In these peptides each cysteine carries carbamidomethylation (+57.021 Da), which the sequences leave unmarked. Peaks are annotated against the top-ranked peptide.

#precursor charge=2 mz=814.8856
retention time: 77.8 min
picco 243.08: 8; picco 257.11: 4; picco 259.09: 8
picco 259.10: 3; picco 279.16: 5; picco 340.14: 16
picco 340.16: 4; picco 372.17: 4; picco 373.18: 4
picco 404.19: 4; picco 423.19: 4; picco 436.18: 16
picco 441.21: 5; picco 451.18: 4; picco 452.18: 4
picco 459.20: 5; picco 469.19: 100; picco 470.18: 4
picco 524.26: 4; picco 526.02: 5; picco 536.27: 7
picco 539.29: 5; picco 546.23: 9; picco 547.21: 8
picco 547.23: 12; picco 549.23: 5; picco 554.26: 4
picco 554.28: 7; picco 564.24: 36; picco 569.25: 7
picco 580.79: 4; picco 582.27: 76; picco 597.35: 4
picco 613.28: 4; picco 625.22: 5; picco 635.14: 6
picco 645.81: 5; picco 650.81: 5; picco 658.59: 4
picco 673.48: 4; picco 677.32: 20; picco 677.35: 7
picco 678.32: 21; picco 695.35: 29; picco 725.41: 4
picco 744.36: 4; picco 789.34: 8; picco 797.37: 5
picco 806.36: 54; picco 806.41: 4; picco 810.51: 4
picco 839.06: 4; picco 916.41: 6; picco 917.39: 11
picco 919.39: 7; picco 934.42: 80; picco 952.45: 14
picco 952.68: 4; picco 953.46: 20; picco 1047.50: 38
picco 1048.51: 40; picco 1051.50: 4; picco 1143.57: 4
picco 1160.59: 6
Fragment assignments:
436.18  y3
564.24  y4
677.32  y5
806.36  y6
934.42  y7
1047.50  y8
524.26  y8²⁺
1160.59  y9
580.79  y9²⁺
340.14  b3
469.19  b4
582.27  b5
695.35  b6
952.45  b8
546.23  y4-H2O
547.21  y4-NH3
789.34  y6-NH3
916.41  y7-H2O
917.39  y7-NH3
459.20  y7-NH3²⁺
451.18  b4-H2O
677.35  b6-H2O
1048.51  b9-NH3
554.28  a5
259.09  EE internal
372.17  EEL internal
First choice: (pyro)-EVEELLQEIQCEK, 75%

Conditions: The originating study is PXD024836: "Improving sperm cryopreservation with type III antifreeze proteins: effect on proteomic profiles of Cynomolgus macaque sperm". Sample conditions: organism: Macaca fascicularis; material: sperm. Digestion was done with trypsin. Acquisition was done on timsTOF Pro.